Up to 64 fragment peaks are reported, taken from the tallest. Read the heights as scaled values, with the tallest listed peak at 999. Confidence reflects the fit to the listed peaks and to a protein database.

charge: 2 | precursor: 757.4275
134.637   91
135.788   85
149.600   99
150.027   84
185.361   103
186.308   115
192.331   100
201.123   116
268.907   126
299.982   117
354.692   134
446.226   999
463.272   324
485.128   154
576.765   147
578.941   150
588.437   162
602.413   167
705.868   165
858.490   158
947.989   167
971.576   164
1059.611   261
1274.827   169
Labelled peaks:
446.23 y4
858.49 y8
971.58 y9
201.12 a2
Proposed peptide: DLVQSIVSLLPSDK (tentative, 60%); anything else (tentative, 40%)

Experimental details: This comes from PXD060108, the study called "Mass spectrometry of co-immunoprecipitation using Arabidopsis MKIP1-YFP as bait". Species of origin: Arabidopsis thaliana. Conditions of this sample: strain: Col-0; extract: anti-YFP co-immunoprecipitate. The digestion used trypsin. Spectra were acquired on Q Exactive. Charge deconvolution was applied to those fragments whose charge was readable.